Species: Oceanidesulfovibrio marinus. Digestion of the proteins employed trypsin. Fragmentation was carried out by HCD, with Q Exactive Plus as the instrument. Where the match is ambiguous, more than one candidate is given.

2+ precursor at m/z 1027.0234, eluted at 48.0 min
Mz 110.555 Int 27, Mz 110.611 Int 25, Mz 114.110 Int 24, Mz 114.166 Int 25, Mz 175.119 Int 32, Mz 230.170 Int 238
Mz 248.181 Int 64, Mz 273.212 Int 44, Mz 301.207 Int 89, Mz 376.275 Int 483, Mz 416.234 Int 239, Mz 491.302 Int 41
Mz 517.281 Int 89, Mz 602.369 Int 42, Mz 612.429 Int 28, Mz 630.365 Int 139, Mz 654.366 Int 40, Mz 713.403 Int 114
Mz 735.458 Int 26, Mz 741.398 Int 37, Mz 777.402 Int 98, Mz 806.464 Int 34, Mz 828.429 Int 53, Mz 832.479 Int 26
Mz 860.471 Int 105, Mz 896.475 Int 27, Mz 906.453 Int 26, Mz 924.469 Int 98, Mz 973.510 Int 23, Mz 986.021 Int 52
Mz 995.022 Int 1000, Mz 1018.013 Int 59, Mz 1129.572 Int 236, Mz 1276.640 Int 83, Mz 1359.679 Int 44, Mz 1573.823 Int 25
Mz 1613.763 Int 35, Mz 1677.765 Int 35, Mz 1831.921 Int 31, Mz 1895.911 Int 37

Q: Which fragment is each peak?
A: {"intact tag": 230.17, "a1": 273.21, "b1": 301.21, "y1": 376.28, "b2": 416.23, "y2": 491.30, "b3": 517.28, "a4": 602.37, "b4": 630.37, "y3": 654.37, "b5-CH4SO": 713.40, "y4": 741.40, "b5": 777.40, "y5": 828.43, "b6-CH4SO": 860.47, "a6": 896.48, "b6-H2O": 906.45, "b6": 924.47, "precursor-CH4SO++": 995.02, "precursor-H2O++": 1018.01, "y8": 1129.57, "y9": 1276.64, "y10-CH4SO": 1359.68, "b13-CH4SO": 1613.76, "b13": 1677.77}

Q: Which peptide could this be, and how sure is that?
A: [TMT6plex]-ADTLM[Oxidation]FPGFSSYDK[TMT6plex]
Confidence: 99%

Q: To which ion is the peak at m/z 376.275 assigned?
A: m/z 376.275 = y1; the last residue (K), charge 1+.

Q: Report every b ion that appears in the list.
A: b1, b2, b3, b4, b5, b6 and b13.

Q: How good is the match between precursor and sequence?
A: The error is +2.1 ppm, given a calculated m/z of 1027.0213.